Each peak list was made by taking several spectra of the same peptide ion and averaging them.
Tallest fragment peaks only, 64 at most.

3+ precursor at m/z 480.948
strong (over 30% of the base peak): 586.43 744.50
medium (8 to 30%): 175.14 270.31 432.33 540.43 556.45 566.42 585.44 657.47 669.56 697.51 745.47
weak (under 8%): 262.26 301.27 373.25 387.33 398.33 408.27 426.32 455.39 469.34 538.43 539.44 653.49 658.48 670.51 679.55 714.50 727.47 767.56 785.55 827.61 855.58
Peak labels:
  175.14 y1+ +R
  262.26 y2+ +S
  432.33 y4+ +LG
  586.43 y6+ +GP
  657.47 y7+ +A
  744.50 y8+ +S
  270.31 b2+ +IR
  697.51 b6+
  855.58 b8+ +SA
  727.47 y8-NH3+
  566.42 b5-H2O+
  679.55 b6-H2O+
  767.56 b7-NH3+
  455.39 a4+
  556.45 a5+
  669.56 a6+
  658.48 y7+ isotope
  745.47 y8+ isotope
Likeliest peptide: IRVNTISAGPLGSR, 0.99
Modifications: none | Molecular formula: C61H109N21O19

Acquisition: The origin of the sample is Zea mays. Fragmented using HCD. MS2 resolution: low (0.5 m/z tolerance).